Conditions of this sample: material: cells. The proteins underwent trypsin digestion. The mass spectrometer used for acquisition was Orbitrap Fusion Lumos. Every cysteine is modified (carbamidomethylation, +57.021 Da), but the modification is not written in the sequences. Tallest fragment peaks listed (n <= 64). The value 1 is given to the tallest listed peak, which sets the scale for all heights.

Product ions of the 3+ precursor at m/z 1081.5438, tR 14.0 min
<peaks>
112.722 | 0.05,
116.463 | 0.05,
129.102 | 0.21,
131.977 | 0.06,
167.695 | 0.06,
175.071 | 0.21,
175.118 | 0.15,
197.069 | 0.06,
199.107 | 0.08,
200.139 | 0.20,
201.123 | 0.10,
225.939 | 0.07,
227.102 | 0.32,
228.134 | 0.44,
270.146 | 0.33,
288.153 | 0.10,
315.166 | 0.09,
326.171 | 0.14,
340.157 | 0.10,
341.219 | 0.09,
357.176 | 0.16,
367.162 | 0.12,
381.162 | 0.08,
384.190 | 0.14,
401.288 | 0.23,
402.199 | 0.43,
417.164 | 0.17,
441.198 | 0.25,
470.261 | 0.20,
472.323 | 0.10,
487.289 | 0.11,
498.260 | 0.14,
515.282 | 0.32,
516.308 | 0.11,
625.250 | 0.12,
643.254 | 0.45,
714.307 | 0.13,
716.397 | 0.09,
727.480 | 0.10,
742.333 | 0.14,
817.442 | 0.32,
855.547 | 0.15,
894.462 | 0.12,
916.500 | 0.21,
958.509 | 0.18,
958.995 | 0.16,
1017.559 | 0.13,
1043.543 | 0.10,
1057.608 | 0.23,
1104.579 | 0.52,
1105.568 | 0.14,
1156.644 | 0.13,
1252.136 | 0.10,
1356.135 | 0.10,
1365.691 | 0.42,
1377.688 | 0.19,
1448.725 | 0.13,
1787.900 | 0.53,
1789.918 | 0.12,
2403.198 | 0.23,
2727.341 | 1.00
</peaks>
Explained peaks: 175.118: y1 +R; 401.288: y3 +LL; 516.308: y4 +D; 716.397: y6 +AE; 817.442: y7 +T; 916.500: y8 +V; 1017.559: y9 +T; 1104.579: y10 +S; 1377.688: y12 +CI; 1448.725: y13 +A; 1787.900: y16 +PNQ; 894.462: y16++; 958.509: y17++ +K; 1043.543: y19++ +VA; 2403.198: y22 +DSD; 175.071: b2 +SS; 288.153: b3 +L; 402.199: b4 +N; 515.282: b5 +L; 2727.341: b26; 270.146: b3-H2O; 384.190: b4-H2O; 498.260: b5-NH3; 487.289: a5; 199.107: internal-PE-CO; 200.139: internal-AK; 201.123: internal-SL; 227.102: internal-PE; 228.134: internal-LN; 315.166: internal-SLN; 326.171: internal-PEV; 341.219: internal-LNL; 417.164: internal-VDSD; 441.198: internal-PEVD; 643.254: internal-PEVDSD
Best hit: SSLNLPEVDSDVAKPNQACISTVTAEDLLR - 0.99
Mods: only the fixed ones | Molecular formula: C136H228N38O51S | Precursor error: -1.3 ppm | Explained intensity: 71% | Residues whose order the peaks leave open: P6-V8, D9-D11, V12-A13, P15-Q17, C19-I20, A25-E26